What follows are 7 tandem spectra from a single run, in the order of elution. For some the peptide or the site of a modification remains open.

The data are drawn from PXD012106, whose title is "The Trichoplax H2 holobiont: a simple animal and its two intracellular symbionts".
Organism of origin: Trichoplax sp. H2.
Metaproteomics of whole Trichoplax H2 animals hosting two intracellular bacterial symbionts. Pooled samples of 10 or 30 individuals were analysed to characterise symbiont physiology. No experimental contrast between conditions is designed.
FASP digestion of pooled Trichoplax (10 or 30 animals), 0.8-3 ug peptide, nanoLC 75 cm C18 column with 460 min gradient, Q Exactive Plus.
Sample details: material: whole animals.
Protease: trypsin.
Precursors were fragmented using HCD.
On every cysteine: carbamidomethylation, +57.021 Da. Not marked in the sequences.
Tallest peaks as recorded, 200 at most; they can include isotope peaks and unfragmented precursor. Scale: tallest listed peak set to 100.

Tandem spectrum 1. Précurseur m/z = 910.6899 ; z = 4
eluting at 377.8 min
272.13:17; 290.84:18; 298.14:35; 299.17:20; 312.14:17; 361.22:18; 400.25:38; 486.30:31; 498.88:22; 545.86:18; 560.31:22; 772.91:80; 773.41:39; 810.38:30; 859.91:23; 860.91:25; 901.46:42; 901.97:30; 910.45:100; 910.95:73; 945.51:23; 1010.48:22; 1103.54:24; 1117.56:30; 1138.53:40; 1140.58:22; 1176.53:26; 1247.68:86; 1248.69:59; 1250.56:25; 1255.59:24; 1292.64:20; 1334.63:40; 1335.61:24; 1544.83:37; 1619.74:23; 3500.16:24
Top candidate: LLEDQGLFCREDQTTLVGDIGCGDGGATVHYLK selected as M+2, toss-up, 60%; something unlisted, toss-up, 40%
Explained peaks:
y4	560.31
y9	945.51
y11	1117.56
y13	1334.63
y16	1619.74
y16^2	810.38
y17^2	859.91

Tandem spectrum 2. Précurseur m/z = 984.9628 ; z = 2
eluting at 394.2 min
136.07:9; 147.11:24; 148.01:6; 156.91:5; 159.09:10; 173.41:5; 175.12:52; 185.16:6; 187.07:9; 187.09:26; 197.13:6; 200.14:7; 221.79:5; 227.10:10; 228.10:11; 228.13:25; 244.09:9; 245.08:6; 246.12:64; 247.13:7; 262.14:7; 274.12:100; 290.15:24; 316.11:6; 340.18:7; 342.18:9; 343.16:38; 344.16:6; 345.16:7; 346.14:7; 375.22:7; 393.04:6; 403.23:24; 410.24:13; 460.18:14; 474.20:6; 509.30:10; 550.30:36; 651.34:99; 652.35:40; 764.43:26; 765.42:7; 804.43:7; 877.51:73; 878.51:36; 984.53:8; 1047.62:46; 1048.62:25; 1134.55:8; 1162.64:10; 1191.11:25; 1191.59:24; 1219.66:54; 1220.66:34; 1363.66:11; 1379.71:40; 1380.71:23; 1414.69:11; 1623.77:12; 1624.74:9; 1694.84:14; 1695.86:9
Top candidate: SWADECGDGILITFIDR selected as M+1, near certain, 99%
Intensity explained: 71%
Stretches of unproven order: S1-W2, G9-I10
Explained peaks:
y1	175.12
y2	290.15
y3	403.23
y4	550.30
y5	651.34
y6	764.43
y7	877.51
y9	1047.62
y10	1162.64
y11	1219.66
y12	1379.71
y14	1623.77
b2	274.12
b3	345.16
b4	460.18
a2	246.12
internal AD	187.07
internal DE	245.08
internal GDGI	343.16
imm(W)	159.09
a2+i	247.13
y5+i	652.35
y6+i	765.42
y7+i	878.51
y9+i	1048.62
y11+i	1220.66
y12+i	1380.71

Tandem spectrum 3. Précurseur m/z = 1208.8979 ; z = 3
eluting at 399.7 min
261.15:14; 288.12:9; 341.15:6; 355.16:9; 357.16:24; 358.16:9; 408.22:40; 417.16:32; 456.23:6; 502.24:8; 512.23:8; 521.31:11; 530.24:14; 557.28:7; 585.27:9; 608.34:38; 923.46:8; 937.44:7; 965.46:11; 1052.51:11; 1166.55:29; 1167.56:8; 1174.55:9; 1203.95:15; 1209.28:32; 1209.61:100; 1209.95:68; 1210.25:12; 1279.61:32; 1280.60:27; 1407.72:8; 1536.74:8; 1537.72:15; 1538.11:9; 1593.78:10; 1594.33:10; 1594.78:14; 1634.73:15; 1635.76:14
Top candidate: TADEIVEFMKDPQEPMQVEQLDQEWSLFNK, very likely, 90%
Mass error: -2.2 ppm
Intensity explained: 42%
Termini: one end was not made by the enzyme
Stretches of unproven order: T1-D3, V6-V18, E19-Q20, D22-Q23, E24-W25, N29-K30
Explained peaks:
y2	261.15
y3	408.22
y4	521.31
y5	608.34
y7	923.46
y9	1166.55
y10	1279.61
y12	1536.74
b3	288.12
b4	417.16
b5	530.24
b5-H2O	512.23
internal PQE	355.16
internal PMQ	357.16
internal DEI	358.16
internal PMQVE	585.27
y9+i	1167.56

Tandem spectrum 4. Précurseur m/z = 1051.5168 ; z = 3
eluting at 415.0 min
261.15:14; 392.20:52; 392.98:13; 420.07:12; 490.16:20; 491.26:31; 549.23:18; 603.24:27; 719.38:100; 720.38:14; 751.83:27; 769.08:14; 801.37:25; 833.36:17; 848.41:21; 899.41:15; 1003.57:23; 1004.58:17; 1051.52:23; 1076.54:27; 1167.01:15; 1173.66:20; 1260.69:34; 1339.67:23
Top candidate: ICDDVLMDFDALQQVQSGLGTAAVIVMNK selected as M+1, long shot, 30%; ICDDVLMDFDALQQ[+0.9840]VQSGLGTAAVIVMNK, long shot, 25%; ICDDVLMDFDALQ[+0.9840]QVQSGLGTAAVIVMNK, long shot, 25%; ICDDVLMDFDALQQVQ[+0.9840]SGLGTAAVIVMNK, long shot, 10%
Explained peaks (first sequence):
y2	261.15
y3	392.20
y4	491.26
y10	1003.57
y12	1173.66
y13	1260.69
b5	603.24
internal CDDV	490.16

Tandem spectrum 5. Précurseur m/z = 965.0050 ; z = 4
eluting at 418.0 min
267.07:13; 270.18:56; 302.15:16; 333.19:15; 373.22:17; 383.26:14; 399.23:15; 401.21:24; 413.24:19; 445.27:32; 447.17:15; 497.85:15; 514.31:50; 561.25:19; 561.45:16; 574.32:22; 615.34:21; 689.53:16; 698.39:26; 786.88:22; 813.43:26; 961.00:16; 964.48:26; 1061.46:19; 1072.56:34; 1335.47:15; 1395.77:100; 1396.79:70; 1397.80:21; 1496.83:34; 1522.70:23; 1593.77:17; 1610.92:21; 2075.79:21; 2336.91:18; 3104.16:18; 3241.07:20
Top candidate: VVALETAEAEITCNAICPGFVLTPLIEQQIENIAK selected as M+2, toss-up, 60%; something unlisted, toss-up, 40%
Explained peaks:
y4	445.27
y5	574.32
y9	1072.56
y12	1395.77
y12^2	698.39
y13	1496.83
b3	270.18
b4	383.26
b8	813.43
y7-H2O^2	399.23
internal PGFV	401.21
internal PGFVLT	615.34

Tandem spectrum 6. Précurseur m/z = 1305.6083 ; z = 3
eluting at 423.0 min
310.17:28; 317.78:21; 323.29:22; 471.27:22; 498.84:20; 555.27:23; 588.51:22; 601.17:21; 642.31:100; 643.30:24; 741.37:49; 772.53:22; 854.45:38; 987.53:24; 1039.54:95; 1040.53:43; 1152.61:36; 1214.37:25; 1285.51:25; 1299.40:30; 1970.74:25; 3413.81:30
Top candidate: IAVYDIDNSTSTLDDDDFLGEMETTLGQIVSSGTYK selected as M+1, toss-up, 60%; something unlisted, toss-up, 40%
Explained peaks:
y2	310.17
y5	555.27
y6	642.31
y7	741.37
y8	854.45
y10	1039.54
y11	1152.61
y10+i	1040.53

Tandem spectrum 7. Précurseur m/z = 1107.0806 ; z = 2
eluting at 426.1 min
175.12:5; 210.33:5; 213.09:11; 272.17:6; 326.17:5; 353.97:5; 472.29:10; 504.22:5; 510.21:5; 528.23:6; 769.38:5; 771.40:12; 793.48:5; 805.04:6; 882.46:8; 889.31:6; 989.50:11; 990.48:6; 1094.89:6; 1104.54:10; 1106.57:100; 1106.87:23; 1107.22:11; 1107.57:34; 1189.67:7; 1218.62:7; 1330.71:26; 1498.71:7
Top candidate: SDPDLLQLILDFAPSDSPLR selected as M+1, very likely, 90%
Intensity explained: 31%
Stretches of unproven order: S1-L5, L6-Q7, F12-A13, P14-D16, S17-L19
Explained peaks:
y1	175.12
y4	472.29
y7	771.40
y9	989.50
y10	1104.54
y12	1330.71
b5	528.23
b7	769.38
b8	882.46
internal DP	213.09
internal PDL	326.17